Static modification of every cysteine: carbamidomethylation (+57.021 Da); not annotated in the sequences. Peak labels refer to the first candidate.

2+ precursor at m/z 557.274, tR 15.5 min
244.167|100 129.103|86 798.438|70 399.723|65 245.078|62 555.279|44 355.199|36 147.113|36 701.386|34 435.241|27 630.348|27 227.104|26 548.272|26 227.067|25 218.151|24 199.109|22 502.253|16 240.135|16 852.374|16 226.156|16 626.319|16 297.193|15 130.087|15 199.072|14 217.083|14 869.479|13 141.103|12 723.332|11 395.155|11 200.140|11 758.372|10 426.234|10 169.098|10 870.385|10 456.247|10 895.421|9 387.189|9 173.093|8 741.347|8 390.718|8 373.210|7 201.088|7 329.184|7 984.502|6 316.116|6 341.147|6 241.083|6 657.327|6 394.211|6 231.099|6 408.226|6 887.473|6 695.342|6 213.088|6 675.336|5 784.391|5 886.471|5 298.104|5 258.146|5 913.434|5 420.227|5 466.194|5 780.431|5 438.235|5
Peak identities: 244.17 is y2; 129.10 is y1-H2O; 798.44 is y7; 399.72 is y7^2; 245.08 is b2; 555.28 is internal-PAKEE; 355.20 is y3-H2O; 147.11 is y1; 701.39 is y6; 435.24 is y8^2; 630.35 is y5; 227.10 is internal-EP; 548.27 is parent-H2O^2; 227.07 is b2-H2O; 199.11 is internal-EP-CO; 502.25 is y4; 240.14 is internal-APA; 852.37 is b8-H2O; 226.16 is y2-H2O; 297.19 is internal-PAK; 130.09 is y1-NH3; 217.08 is a2; 869.48 is y8; 141.10 is internal-AP-CO; 723.33 is b7-H2O; 395.16 is b4-H2O; 200.14 is internal-AK; 426.23 is y8-H2O^2; 169.10 is internal-AP; 870.39 is b8; 387.19 is internal-KEE; 741.35 is b7; 390.72 is y7-H2O^2; 373.21 is y3; 329.18 is internal-AKE; 984.50 is y9; 316.12 is b3; 298.10 is b3-H2O; 258.15 is internal-KE; 466.19 is b5-H2O; 780.43 is y7-H2O
Likeliest peptide: EDAPAKEEPK - high
Modifications: none
Elemental formula: C47H76N12O19
Share of listed intensity explained: 84%
Bonds covered: 9 of 9
Protein: Neuromodulin (GAP43, P17677)
Position in protein: 157-166
Species: Homo sapiens
Neutral mass: 1112.533 Da
Stretches of unproven order: none

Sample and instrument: Organism of origin: Homo sapiens. Sample details: clinical group: histologically normal; time: adult; material: frontal cortex; extract: basic reversed-phase peptide fractionation; method: basic reversed-phase fractionation, LTQ Orbitrap Elite; fraction: 07. Fragmentation was carried out by HCD.